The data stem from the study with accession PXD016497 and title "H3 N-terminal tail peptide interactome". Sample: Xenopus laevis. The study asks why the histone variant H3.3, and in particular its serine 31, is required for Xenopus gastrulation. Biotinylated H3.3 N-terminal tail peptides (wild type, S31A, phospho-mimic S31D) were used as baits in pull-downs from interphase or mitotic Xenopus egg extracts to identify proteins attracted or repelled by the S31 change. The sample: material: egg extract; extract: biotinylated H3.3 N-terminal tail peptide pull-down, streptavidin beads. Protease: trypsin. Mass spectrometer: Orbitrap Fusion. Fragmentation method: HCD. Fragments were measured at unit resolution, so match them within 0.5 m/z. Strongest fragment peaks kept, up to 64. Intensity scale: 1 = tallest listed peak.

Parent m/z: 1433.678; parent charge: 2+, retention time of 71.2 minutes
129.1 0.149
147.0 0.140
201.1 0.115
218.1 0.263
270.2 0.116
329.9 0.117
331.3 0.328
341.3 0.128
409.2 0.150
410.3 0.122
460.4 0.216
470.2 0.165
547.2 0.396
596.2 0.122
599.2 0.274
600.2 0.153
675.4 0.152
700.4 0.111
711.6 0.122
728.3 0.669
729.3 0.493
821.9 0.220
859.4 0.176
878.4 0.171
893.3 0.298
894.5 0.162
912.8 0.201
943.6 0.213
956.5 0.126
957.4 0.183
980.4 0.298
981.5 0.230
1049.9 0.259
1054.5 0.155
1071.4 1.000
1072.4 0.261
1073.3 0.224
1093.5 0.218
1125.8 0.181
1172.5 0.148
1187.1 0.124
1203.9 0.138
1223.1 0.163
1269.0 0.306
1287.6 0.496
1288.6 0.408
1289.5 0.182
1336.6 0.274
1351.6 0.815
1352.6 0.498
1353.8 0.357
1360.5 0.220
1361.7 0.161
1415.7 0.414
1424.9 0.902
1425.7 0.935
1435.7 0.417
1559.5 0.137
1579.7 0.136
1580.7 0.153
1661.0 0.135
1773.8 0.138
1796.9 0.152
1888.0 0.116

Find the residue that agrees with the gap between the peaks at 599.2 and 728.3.
Between the peaks lies a gap of 129.1, matching glutamate (E), for which the residue mass is 129.0.

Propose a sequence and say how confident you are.
RIAEEEPMDTDQGSTLLSSMQSEIAK (0.99)

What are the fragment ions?
a1+ or y1-H2O+ (129.1), y1+ (147.0), y2-NH3+ (201.1), y2+ (218.1), b2+ (270.2), y3+ (331.3), b3+ (341.3), y4+ (460.4), b4+ (470.2), y5+ (547.2), b5+ (599.2), y6+ (675.4), a6+ (700.4), b6+ (728.3), y8+ (893.3), y8+ 13C (894.5), b8+ (956.5), y9+ (980.4), y9+ 13C (981.5), b9-NH3+ (1054.5), b9+ (1071.4), b9+ 13C (1072.4), y10+ (1093.5), b10+ (1172.5), b23++ (1269.0), b11+ (1287.6), b11+ 13C (1288.6), b25++ (1360.5), b12+ (1415.7), prec-H2O++ (1424.9), b14+ (1559.5), y15+ (1579.7), y15+ 13C (1580.7), b16+ (1773.8)